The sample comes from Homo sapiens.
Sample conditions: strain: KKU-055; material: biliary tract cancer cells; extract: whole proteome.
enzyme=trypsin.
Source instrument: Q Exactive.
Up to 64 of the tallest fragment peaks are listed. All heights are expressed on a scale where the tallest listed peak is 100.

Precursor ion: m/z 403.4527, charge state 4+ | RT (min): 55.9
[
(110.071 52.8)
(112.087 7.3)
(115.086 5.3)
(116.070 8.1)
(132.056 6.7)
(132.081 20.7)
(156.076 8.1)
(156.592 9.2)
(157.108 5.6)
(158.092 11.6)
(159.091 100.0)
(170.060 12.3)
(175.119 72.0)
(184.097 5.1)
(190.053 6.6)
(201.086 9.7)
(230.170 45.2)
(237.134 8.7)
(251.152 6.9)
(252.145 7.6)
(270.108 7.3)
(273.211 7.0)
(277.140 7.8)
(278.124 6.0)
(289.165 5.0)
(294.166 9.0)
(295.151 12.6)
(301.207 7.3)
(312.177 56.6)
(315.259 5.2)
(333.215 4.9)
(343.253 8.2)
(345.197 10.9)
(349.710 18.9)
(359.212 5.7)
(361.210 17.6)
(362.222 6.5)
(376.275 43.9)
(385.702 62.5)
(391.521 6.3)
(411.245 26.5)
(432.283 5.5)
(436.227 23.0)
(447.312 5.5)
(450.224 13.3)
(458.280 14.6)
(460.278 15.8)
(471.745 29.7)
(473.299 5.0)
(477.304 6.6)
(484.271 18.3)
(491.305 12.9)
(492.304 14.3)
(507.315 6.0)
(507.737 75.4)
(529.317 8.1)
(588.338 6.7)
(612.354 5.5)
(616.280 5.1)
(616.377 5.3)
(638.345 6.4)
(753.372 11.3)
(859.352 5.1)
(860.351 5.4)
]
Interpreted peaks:
y(1) +R: 175.12
y(2) +H: 312.18
y(2)²⁺: 156.59
y(3) +V: 411.25
b(1) +[+229.1629]-D: 345.20
b(2)²⁺ +R: 251.15
b(5)²⁺ +PGD: 385.70
b(6)²⁺ +E: 450.22
b(7)²⁺ +D: 507.74
y(1)-H2O: 157.11
y(1)-NH3: 158.09
y(2)-H2O: 294.17
y(2)-NH3: 295.15
b(2)-NH3: 484.27
b(4)-NH3: 638.35
b(5)-NH3: 753.37
a(2): 473.30
VH internal: 237.13
PGD internal: 270.11
H immonium: 110.07
R-NH3 immonium: 112.09
W immonium: 159.09
cleaved tag: 230.17
Ranking:
1. [+229.1629]-DRPGDEDWVHR [near certain, 99%]
PTMs: a TMT 6/10/11-plex tag on the N-terminus; Share of listed intensity explained: 60%; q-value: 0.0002; Organism: Homo sapiens; Order taken from the database: P3-D5